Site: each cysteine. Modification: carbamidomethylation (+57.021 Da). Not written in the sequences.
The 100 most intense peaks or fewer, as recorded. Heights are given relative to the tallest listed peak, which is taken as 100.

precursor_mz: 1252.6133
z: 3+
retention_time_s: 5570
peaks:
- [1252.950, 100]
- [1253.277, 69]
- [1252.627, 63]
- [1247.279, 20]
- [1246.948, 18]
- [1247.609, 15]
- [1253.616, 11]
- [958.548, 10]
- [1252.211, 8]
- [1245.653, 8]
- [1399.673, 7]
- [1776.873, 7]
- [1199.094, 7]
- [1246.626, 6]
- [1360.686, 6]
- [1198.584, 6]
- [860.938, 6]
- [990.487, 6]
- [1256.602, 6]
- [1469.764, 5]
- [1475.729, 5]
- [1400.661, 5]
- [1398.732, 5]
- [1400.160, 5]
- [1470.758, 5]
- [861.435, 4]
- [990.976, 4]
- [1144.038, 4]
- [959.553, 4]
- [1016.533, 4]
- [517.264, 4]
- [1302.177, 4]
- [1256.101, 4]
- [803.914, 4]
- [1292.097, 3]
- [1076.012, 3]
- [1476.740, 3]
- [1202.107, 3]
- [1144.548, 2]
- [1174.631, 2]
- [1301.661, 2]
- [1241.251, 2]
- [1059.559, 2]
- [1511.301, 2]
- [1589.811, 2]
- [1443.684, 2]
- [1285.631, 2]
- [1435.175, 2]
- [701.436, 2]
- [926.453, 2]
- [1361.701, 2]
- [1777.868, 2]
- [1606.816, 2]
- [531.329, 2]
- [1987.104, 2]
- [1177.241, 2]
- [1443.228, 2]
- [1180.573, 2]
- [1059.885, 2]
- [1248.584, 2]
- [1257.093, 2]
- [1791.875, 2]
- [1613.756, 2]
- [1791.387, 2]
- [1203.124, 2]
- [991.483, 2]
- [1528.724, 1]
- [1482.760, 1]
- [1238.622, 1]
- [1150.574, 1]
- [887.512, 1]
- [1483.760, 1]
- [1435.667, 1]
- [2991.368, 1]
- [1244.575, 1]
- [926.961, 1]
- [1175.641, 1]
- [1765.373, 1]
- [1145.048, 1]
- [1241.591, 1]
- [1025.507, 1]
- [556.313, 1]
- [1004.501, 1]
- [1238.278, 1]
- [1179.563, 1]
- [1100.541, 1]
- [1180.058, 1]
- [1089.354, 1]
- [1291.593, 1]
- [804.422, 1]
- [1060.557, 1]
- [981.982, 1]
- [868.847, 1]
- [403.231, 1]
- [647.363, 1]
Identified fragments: 403.231: y3 | 531.329: y4 | 556.313: b5 | 701.436: y6 | 803.914: b14 2+ | 804.422: b14 2+ M+1 | 860.938: b15 2+ | 861.435: b15 2+ M+1 | 887.512: y7 | 926.453: b16 2+ | 926.961: b16 2+ M+1 | 958.548: y8 | 959.553: y8 M+1 | 981.982: b17-NH3 2+ | 990.487: b17 2+ | 1025.507: b18-NH3 2+ | 1076.012: b19-NH3 2+ | 1144.038: y20 2+ | 1144.548: y20 2+ M+1 | 1145.048: y20 2+ M+2 | 1174.631: y10 | 1175.641: y10 M+1 | 1179.563: y21 2+ | 1180.058: y21 2+ M+1 | 1198.584: b21 2+ | 1199.094: b21 2+ M+1 | 1245.653: y11 | 1246.626: p-H2O 3+ | 1246.948: p-NH3 3+ | 1247.279: p-NH3 3+ M+1 | 1247.609: p-NH3 3+ M+2 | 1252.627: p 3+ | 1256.101: b22 2+ | 1256.602: b22 2+ M+1 | 1285.631: b11 | 1291.593: b23 2+ | 1292.097: y23-NH3 2+ | 1360.686: y12 | 1361.701: y12 M+1 | 1398.732: b12 | 1399.673: b25 2+ | 1435.175: b26 2+ | 1435.667: b26 2+ M+1 | 1443.228: y25 2+ | 1469.764: b13 | 1470.758: b13 M+1 | 1475.729: y13 | 1476.740: y13 M+1 | 1589.811: b14-NH3 | 1606.816: b14 | 1776.873: y16 | 1777.868: y16 M+1 | 1791.387: b32 2+ | 1791.875: b32 2+ M+1
Ranked matches:
- NLSQILSDREEIAHNMQSTLDDATDAWGIKVER | confident, 99%
Modifications: none
Theoretical neutral mass: 3754.8221 Da
Mass error: -1.1 ppm
Share of listed intensity explained: 52%
Organism: Homo sapiens
Neutral mass: 3754.818 Da

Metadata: Sample from Homo sapiens. Sample conditions: material: lung tissue; clinical group: adjacent non-malignant lung tissue; method: nanoLC-MS/MS, Q Exactive Plus, data-dependent, label-free. Digestion was done with trypsin. The spectra were recorded with HCD fragmentation.